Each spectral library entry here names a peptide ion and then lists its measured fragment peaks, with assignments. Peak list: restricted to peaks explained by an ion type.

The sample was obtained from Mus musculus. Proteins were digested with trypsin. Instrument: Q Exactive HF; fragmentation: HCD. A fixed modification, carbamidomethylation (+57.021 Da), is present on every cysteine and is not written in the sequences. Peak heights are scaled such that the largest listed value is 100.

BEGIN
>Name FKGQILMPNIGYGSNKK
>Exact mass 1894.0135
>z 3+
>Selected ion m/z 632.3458
[136.076,69.4] [imm(Y)] | [147.113,46.4] [y1+] | [276.168,13.5] [b2+] | [299.169,22.1] [GQI internal] | [530.775,15.8] [y10-NH3++] | [533.309,33.7] [y5+] | [539.289,37.3] [y10++] | [574.324,24.6] [b5+]
[687.411,28.1] [b6+] | [696.367,37.8] [y6+] | [753.391,92.7] [y7+] | [818.462,48.7] [b7+] | [866.468,18.5] [y8+] | [980.501,20.2] [y9+] | [1029.545,32.8] [b9+] | [1060.528,20.8] [y10-NH3+]
[1077.580,100.0] [y10+]
END
Chance of being right: 0.99